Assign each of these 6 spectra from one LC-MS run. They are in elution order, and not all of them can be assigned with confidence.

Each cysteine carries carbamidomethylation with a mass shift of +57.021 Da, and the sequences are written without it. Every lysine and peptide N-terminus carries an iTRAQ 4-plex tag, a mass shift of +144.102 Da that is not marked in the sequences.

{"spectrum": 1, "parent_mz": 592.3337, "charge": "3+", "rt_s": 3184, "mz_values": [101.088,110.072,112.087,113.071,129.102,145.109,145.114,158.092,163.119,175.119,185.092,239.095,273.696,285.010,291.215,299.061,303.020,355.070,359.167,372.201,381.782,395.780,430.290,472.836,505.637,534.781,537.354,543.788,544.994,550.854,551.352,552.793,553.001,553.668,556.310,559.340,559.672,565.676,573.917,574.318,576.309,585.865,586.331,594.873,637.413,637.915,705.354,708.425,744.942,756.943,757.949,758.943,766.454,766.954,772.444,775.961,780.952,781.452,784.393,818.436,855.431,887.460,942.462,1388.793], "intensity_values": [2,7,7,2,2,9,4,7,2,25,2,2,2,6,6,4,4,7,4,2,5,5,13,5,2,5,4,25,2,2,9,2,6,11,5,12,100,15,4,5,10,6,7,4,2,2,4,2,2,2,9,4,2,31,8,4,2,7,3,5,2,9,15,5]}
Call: TKKS(+79.97)LESINSR
Match confidence: 0.98
Alternative assignments: n/a
Formula: C64[13C]9H132N20[15N]3O25P; Monoisotopic mass: 1773.9715 Da; Share of listed intensity explained: 44%; Organism: Mus musculus
Peak identities: y1+ (175.12), y5+ (576.31), y6+ (705.35), y7+ (818.44), b3++ (395.78), y1-NH3+ (158.09), y3-NH3+ (359.17), y8-H3PO4+ (887.46), b4-H3PO4++ (430.29), b6-H3PO4++ (551.35), b7-H3PO4++ (594.87), parent-H3PO4+++ (559.67), parent-H2O+++ (586.33), Imm-R-NH3 (112.09), cleaved tag (145.11)

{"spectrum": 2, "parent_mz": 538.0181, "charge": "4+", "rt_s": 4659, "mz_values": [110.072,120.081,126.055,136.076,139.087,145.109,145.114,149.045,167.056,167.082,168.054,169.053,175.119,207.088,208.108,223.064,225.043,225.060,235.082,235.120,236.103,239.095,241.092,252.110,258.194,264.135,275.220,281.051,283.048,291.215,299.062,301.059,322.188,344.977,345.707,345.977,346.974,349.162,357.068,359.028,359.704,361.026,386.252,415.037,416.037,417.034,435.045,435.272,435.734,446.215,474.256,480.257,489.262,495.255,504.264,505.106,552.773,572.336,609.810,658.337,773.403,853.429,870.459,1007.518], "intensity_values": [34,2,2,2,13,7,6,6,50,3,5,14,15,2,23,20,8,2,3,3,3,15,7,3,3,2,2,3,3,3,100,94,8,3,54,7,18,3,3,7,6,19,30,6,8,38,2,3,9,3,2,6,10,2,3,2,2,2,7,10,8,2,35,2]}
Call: IQPSS(+79.97)PPPNHPSNHLFR
Match confidence: 0.85
Alternative assignments: IQPS(+79.97)SPPPNHPSNHLFR, 0.10
Formula: C90[13C]3H142N28[15N]O28P; Monoisotopic mass: 2148.0388 Da; Share of listed intensity explained: 25%; Organism: Mus musculus
Peak identities for the first candidate: y1+ (175.12), y2+ (322.19), y3+ (435.27), y4+ (572.34), y6+ (773.40), y7+ (870.46), y7++ (435.73), y8+ (1007.52), y8++ (504.26), y10++ (609.81), y11++ (658.34), b1+ (258.19), b2+ (386.25), y7-NH3+ (853.43), y8-H2O++ (495.26), y9-NH3++ (552.77), internal PNH (349.16), internal PPNH (446.22), Imm-H (110.07), Imm-F (120.08), cleaved tag (145.11)

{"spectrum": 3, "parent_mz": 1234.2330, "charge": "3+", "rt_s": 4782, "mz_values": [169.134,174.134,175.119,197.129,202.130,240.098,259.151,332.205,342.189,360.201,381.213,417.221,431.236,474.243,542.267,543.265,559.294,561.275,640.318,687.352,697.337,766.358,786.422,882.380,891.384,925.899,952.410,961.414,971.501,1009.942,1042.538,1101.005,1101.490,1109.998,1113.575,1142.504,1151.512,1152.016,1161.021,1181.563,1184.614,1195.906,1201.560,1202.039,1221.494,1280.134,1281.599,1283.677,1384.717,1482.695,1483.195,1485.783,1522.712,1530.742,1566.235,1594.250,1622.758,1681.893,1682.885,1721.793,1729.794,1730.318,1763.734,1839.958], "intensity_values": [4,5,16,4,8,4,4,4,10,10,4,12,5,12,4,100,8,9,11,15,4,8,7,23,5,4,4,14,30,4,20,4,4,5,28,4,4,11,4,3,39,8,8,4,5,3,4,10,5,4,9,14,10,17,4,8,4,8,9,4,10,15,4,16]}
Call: GGTGGS(+79.97)PGSSSSSGSSREDSAPVTTVAAAGQVQQQQR
Match confidence: 0.65
Alternative assignments: GGTGGSPGS(+79.97)SSSSGSSREDSAPVTTVAAAGQVQQQQR, 0.05; GGTGGSPGSS(+79.97)SSSGSSREDSAPVTTVAAAGQVQQQQR, 0.05; other, 0.25
Peak identities for the first candidate: y1+ (175.12), y3+ (431.24), y4+ (559.29), y5+ (687.35), y6+ (786.42), y8+ (971.50), y9+ (1042.54), y10+ (1113.58), y11+ (1184.61), y12+ (1283.68), y13+ (1384.72), y14+ (1485.78), y16+ (1681.89), y18+ (1839.96), y31++ (1530.74), b1+ (202.13), b2+ (259.15), b3+ (360.20), b4+ (417.22), b5+ (474.24), y4-NH3+ (542.27), b3-H2O+ (342.19), b6-H3PO4+ (543.27), b7-H3PO4+ (640.32), b8-H3PO4+ (697.34), b19-H3PO4++ (882.38), b20-H3PO4++ (925.90), b21-H3PO4++ (961.41), b22-H3PO4++ (1009.94), b24-H3PO4++ (1110.00), b33-H3PO4++ (1522.71), a1+ (174.13), a3+ (332.21), internal PV-CO (169.13), internal PV (197.13), y16+ 13C (1682.89)

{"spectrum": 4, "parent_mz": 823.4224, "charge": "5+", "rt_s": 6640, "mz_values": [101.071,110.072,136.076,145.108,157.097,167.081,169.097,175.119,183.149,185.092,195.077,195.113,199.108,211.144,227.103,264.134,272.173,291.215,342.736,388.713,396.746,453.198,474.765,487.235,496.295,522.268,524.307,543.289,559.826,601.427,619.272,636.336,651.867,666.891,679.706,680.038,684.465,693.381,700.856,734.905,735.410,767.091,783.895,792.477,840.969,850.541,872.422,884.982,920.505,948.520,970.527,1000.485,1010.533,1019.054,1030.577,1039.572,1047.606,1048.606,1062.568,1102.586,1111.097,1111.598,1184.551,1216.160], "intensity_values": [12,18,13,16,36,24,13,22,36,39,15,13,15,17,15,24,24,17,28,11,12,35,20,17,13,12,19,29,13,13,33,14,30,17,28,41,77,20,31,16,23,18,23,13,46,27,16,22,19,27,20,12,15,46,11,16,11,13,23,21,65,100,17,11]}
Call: IAKT(+79.97)PS(+79.97)PPEEPSPLPSPTASPNHTLAPASPAPVRPR
Match confidence: 0.95
Alternative assignments: n/a
Formula: C171[13C]6H288N48[15N]2O58P2; Monoisotopic mass: 4112.0741 Da; Share of listed intensity explained: 70%
Peak identities: y1+ (175.12), y2+ (272.17), y7+ (792.48), y7++ (396.75), y10+ (1047.61), y10++ (524.31), y11++ (559.83), y13++ (666.89), y16++ (840.97), y19++ (970.53), y20++ (1019.05), y20+++ (679.71), y21++ (1062.57), y22++ (1111.10), y24++ (1216.16), b3+ (601.43), y10-NH3+ (1030.58), y20-NH3++ (1010.53), y22-NH3++ (1102.59), b4-H3PO4+ (684.47), b4-H3PO4++ (342.74), b6-H3PO4+ (948.52), b6-H3PO4++ (474.77), b9-H3PO4++ (636.34), b10-H3PO4++ (700.86), internal PS-CO (157.10), internal PS-H2O (167.08), internal AP (169.10), internal PL-CO (183.15), internal PS (185.09), internal PP (195.11), internal PT (199.11), internal PL (211.14), internal PE (227.10), internal PPEE (453.20), Imm-H (110.07), cleaved tag (145.11), y20+++ 13C (680.04), y10+ 13C (1048.61), y22++ 13C (1111.60)

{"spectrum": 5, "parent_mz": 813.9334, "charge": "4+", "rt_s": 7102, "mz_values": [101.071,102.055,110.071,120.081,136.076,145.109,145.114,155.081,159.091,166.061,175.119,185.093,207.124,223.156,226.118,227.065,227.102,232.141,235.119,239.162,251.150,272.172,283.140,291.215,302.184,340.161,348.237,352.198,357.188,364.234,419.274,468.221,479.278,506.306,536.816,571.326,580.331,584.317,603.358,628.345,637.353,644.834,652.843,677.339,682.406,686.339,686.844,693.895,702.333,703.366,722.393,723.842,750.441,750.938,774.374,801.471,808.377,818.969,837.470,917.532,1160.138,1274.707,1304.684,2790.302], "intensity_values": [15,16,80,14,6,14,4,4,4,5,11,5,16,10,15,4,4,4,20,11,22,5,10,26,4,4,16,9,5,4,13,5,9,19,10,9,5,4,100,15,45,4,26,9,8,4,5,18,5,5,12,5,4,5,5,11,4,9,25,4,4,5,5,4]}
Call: SIS(+79.97)KDSLASNIIHLTPQNQPHPSAGK
Match confidence: 0.55
Alternative assignments: SISKDS(+79.97)LASNIIHLTPQNQPHPSAGK, 0.35; S(+79.97)ISKDSLASNIIHLTPQNQPHPSAGK, 0.05
Organism: Mus musculus
Peak identities for the first candidate: y1+ (291.22), y2+ (348.24), y3+ (419.27), y4+ (506.31), y5+ (603.36), y5++ (302.18), y7+ (837.47), y11+ (1304.68), y11++ (652.84), y12++ (703.37), b1+ (232.14), b10++ (686.34), b5-H3PO4+ (801.47), b8-H3PO4++ (536.82), b9-H3PO4++ (580.33), b10-H3PO4++ (637.35), b10-H2O++ (677.34), b11-H3PO4++ (693.90), b12-H3PO4++ (750.44), b13-H3PO4++ (818.97), internal PS (185.09), internal PH-CO (207.12), internal IH-CO (223.16), internal PQ (226.12), internal PH (235.12), internal IH (251.15), internal PQN (340.16), internal HLT (352.20), internal IIH (364.23), internal PQNQ (468.22), internal PQNQPH (702.33), Imm-Q (101.07), Imm-H (110.07), cleaved tag (145.11), b10++ 13C (686.84), b12-H3PO4++ 13C (750.94)

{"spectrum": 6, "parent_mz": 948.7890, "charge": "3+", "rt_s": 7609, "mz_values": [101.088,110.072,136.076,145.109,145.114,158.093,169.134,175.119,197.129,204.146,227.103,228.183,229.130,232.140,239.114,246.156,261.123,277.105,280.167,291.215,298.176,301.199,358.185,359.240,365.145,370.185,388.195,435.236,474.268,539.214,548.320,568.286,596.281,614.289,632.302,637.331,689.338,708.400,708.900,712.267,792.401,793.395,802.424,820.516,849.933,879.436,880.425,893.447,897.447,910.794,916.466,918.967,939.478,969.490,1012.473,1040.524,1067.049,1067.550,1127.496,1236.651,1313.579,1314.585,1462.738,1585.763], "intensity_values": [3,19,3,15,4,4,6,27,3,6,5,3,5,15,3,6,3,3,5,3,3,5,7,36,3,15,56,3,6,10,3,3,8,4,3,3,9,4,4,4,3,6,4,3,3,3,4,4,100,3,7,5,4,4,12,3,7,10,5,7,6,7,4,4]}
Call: SSS(+79.97)PEPVTHLKWDDPYYDIAR
Match confidence: 0.85
Alternative assignments: SS(+79.97)SPEPVTHLKWDDPYYDIAR, 0.10
Formula: C120[13C]6H187N30[15N]2O41P; Monoisotopic mass: 2843.3411 Da; Share of listed intensity explained: 79%; Organism: Mus musculus
Peak identities for the first candidate: y1+ (175.12), y2+ (246.16), y3+ (359.24), y4+ (474.27), y5+ (637.33), y7+ (897.45), y8+ (1012.47), y9+ (1127.50), y10+ (1313.58), y11+ (1585.76), y11++ (793.40), y12++ (849.93), y16++ (1067.05), b1+ (232.14), b5+ (712.27), y1-NH3+ (158.09), y2-NH3+ (229.13), y7-H2O+ (879.44), y7-NH3+ (880.43), b3-H3PO4+ (388.20), b5-H3PO4+ (614.29), a1+ (204.15), internal PV-CO (169.13), internal PV (197.13), internal PE (227.10), internal TH (239.11), internal PY (261.12), internal PVT-H2O (280.17), internal PVT (298.18), internal PVTH (435.24), internal DPYY (539.21), internal PVTHL (548.32), internal KWDD (689.34), internal PVTHLK (820.52), Imm-H (110.07), Imm-Y (136.08), cleaved tag (145.11), y16++ 13C (1067.55), y10+ 13C (1314.59)

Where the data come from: Derived from Mus musculus. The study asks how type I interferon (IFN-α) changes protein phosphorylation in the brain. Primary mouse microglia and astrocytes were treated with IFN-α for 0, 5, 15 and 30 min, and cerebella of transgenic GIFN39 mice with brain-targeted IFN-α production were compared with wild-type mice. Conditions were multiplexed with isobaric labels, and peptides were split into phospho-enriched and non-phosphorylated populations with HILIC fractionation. Experimental condition: material: primary astrocytes; extract: singly phosphorylated peptides; fraction: 2. Proteins were digested with trypsin. The instrument used was Q Exactive.